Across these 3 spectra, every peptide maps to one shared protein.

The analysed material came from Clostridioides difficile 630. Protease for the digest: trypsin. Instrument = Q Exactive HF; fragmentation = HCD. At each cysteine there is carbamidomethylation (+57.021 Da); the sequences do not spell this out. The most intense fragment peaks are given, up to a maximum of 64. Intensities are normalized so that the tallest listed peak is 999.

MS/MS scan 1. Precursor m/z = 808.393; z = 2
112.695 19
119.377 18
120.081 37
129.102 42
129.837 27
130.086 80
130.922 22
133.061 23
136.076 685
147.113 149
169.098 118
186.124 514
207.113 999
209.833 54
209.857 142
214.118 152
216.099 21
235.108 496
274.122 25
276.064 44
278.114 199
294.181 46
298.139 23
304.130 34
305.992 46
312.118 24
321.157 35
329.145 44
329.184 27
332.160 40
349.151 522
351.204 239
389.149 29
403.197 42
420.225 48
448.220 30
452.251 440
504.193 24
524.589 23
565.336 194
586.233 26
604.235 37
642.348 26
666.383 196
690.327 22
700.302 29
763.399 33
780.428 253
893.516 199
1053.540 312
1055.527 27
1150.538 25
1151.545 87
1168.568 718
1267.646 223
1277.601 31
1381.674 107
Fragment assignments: [(147.11, "y1"), (294.18, "y2"), (351.20, "y3"), (452.25, "y4"), (565.34, "y5"), (666.38, "y6"), (780.43, "y7"), (893.52, "y8"), (1053.54, "y9"), (1168.57, "y10"), (1267.65, "y11"), (1381.67, "y12"), (235.11, "b2"), (349.15, "b3"), (448.22, "b4"), (129.10, "y1-18"), (130.09, "y1-17"), (763.40, "y7-17"), (1151.55, "y10-17"), (207.11, "a2"), (321.16, "a3"), (420.23, "a4"), (186.12, "internal-NV-28"), (214.12, "internal-NV"), (216.10, "internal-NT"), (274.12, "internal-CL"), (276.06, "internal-DC"), (278.11, "internal-YN"), (329.15, "internal-NVD"), (329.18, "internal-LNT"), (389.15, "internal-DCL"), (120.08, "F immonium"), (136.08, "Y immonium")]
Candidates:
#1 AYNVDCLNTLTGFK (0.99)

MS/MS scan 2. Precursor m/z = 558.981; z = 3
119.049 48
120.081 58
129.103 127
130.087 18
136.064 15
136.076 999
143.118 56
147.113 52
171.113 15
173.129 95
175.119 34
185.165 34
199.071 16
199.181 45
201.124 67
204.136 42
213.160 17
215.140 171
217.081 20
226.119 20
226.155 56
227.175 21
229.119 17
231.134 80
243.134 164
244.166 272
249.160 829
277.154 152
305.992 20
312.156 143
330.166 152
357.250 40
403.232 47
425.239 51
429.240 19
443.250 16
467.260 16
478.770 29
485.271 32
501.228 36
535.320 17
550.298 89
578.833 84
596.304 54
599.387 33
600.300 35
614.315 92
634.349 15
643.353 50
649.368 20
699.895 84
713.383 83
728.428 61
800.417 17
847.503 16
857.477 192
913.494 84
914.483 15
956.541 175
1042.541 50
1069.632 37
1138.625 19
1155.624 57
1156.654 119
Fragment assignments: [(147.11, "y1"), (244.17, "y2"), (357.25, "y3"), (599.39, "y5"), (728.43, "y6"), (857.48, "y7"), (429.24, "y7^2"), (956.54, "y8"), (478.77, "y8^2"), (1069.63, "y9"), (535.32, "y9^2"), (1156.65, "y10"), (578.83, "y10^2"), (643.35, "y11^2"), (699.90, "y12^2"), (277.15, "b2"), (129.10, "y1-18"), (130.09, "y1-17"), (226.16, "y2-18"), (634.35, "y11-18^2"), (249.16, "a2"), (173.13, "internal-SL-28"), (185.17, "internal-LV-28"), (199.07, "internal-ES-18"), (199.18, "internal-IL-28"), (201.12, "internal-SL"), (213.16, "internal-LV"), (215.14, "internal-LE-28"), (217.08, "internal-ES"), (227.18, "internal-IL"), (229.12, "internal-VE"), (243.13, "internal-LE"), (312.16, "internal-LES-18"), (330.17, "internal-LES"), (443.25, "internal-ILES"), (485.27, "internal-ENKL"), (501.23, "internal-EENK"), (136.08, "Y immonium")]
Candidates:
#1 YILESLVEENKLPK (0.99)

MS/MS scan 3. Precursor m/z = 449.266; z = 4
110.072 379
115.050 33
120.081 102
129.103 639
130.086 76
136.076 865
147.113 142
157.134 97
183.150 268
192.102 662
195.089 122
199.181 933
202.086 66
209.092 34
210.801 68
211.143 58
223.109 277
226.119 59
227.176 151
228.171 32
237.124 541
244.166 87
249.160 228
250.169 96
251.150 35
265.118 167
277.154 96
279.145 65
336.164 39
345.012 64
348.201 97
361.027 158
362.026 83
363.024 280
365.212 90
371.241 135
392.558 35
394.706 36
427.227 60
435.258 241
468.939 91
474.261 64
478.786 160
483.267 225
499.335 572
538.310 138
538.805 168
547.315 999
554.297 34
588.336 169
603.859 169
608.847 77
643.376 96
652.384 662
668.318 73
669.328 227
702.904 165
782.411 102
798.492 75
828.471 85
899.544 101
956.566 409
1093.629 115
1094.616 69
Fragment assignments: [(147.11, "y1"), (499.34, "y4"), (250.17, "y4^2"), (371.24, "y6^2"), (798.49, "y7"), (899.54, "y8"), (956.57, "y9"), (478.79, "y9^2"), (1093.63, "y10"), (547.32, "y10^2"), (365.21, "y10^3"), (603.86, "y11^2"), (652.38, "y12^2"), (435.26, "y12^3"), (702.90, "y13^2"), (468.94, "y13^3"), (227.18, "b2"), (588.34, "b5"), (129.10, "y1-18"), (130.09, "y1-17"), (538.31, "y10-18^2"), (538.81, "y10-17^2"), (643.38, "y12-18^2"), (199.18, "a2"), (183.15, "internal-PI-28"), (195.09, "internal-HG"), (211.14, "internal-PI"), (237.12, "internal-YT-28"), (249.16, "internal-IY-28"), (251.15, "internal-IH"), (265.12, "internal-YT"), (277.15, "internal-IY"), (348.20, "internal-PIH"), (110.07, "H immonium"), (136.08, "Y immonium")]
Candidates:
#1 IIYTPIHGTGNKPVRK (0.99)

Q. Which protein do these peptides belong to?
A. Phosphoglucomutase (pgmA, Q183L5).

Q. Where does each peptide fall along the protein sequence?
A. IIYTPIHGTGNKPVRK (235-250), YILESLVEENKLPK (338-351), AYNVDCLNTLTGFK (372-385).

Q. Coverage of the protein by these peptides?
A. Residues covered: 44; residues in the protein: 568; coverage: 8%.